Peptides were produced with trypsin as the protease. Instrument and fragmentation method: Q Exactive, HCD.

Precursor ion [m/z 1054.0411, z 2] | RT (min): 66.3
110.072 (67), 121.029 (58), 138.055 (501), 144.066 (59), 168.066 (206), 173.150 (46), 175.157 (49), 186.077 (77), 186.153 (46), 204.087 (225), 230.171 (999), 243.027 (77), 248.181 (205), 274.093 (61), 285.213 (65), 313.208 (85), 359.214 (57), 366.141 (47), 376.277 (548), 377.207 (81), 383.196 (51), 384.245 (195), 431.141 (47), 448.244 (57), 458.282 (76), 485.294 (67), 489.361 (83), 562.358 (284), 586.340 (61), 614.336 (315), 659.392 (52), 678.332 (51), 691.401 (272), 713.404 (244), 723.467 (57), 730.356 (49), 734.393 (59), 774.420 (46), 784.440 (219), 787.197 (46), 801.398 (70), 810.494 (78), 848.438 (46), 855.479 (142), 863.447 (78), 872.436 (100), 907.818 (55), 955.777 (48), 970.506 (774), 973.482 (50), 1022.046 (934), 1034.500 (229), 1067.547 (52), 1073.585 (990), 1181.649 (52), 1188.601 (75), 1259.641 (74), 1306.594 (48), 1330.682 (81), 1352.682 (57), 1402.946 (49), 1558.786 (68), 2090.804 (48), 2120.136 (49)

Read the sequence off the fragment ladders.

Given a precursor m/z of 1054.0411 and a charge of 2+, the neutral mass equals 2106.068 Da.

The y ladder begins at 19.018 (water plus a proton) and is read from the C-terminus:
y1 376.277: +357.259 = K(+229.16)
y2 562.358: +186.081 = W
y3 691.401: +129.043 = E
y5 863.447: +172.046 = tentatively D + G, order unknown
y7 1073.585: +210.138 = tentatively L/I + P, order unknown
y8 1188.601: +115.016 = D
y9 1259.641: +71.040 = A
y10 1330.682: +71.041 = A
y12 1558.786: +228.104 = tentatively D + L/I, or E + V, or M + P, or N + N, order unknown
Final y -> MH+: 548.29 = unidentified residues

b ladder as read from the N-terminus, with a proton (1.007) as the base:
b1 377.207: +376.200 = M(+15.99) with the terminal +229.16
b2 448.244: +71.037 = A
b4 678.332: +230.088 = tentatively E + T, order unknown
b6 848.438: +170.106 = tentatively A + V, or G + L/I, order unknown
b 1034.500: +186.062 = tentatively W, or A + D, or E + G, order unknown

The complement of y 1558.786 lies 101.05 from b 448.244: T
The complement of y 1558.786 lies 129.04 from b 678.332: E
The complement of y 1330.682 lies 99.07 from b 678.332: V

Partial sequence: (tmt)-M(ox)ATEVAAD(210.138 Da)(172.046 Da)EWK(tmt).

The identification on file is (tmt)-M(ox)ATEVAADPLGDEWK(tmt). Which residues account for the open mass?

PL weighs 210.137, for the gap of 210.138.
GD weighs 172.048, for the gap of 172.046.
The whole peptide comes to 2106.071 Da, against 2106.068 measured.

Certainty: 0.99
Fragment annotation:
  230.171 tag ion
  376.277 y1
  377.207 b1
  383.196 DPLG internal
  384.245 b2-CH4SO
  448.244 b2
  485.294 b3-CH4SO
  562.358 y2
  614.336 b4-CH4SO
  678.332 b4
  691.401 y3
  713.404 b5-CH4SO
  784.440 b6-CH4SO
  848.438 b6
  855.479 b7-CH4SO
  863.447 y5
  970.506 b8-CH4SO
  1022.046 parent-CH4SO^2
  1034.500 b8
  1073.585 y7
  1188.601 y8
  1259.641 y9
  1330.682 y10
  1352.682 b12-CH4SO
  1558.786 y12